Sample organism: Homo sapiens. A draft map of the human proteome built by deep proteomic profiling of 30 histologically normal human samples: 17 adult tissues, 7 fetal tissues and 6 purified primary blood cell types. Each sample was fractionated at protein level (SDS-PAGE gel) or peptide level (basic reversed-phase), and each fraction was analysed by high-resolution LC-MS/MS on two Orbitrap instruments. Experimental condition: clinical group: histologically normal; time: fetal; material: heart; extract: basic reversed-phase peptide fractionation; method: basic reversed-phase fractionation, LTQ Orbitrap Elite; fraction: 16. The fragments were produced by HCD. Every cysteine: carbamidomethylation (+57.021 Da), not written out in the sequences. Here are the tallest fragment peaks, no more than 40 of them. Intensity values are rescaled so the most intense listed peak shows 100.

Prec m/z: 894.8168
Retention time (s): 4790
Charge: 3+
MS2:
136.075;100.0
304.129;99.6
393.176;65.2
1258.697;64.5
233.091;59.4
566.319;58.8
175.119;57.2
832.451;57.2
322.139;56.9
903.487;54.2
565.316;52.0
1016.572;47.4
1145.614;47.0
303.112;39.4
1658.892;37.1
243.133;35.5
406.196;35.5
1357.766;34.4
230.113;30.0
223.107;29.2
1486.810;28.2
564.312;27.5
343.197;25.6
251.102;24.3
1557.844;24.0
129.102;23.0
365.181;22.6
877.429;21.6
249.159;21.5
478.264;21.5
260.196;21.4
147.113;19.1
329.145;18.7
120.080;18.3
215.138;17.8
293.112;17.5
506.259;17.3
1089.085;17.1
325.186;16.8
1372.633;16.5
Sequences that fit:
* YSAAILEYLTAEVLELAGNASKDLK	firm, 99%
Calculated monoisotopic mass: 2681.4164 Da | Backbone bonds with an ion: 15 of 24 | Precursor neutral mass: 2681.429 Da
Fragment annotation: y1-H2O+ (129.102), immonium Y (136.075), y1+ (147.113), internal-LT (215.138), a2+ (223.107), internal-SAA (230.113), b2-H2O+ (233.091), internal-LE (243.133), b2+ (251.102), y2+ (260.196), internal-EY (293.112), b3-H2O+ (304.129), b3+ (322.139), internal-SAAI (343.197), a4+ (365.181), b4+ (393.176), internal-LEY (406.196), a5+ (478.264), b5+ (506.259), y8+ (832.451), y9+ (903.487), y10+ (1016.572), y20++ (1089.085), y11+ (1145.614), y12+ (1258.697), y13+ (1357.766), y14+ (1486.810), y15+ (1557.844), y16+ (1658.892)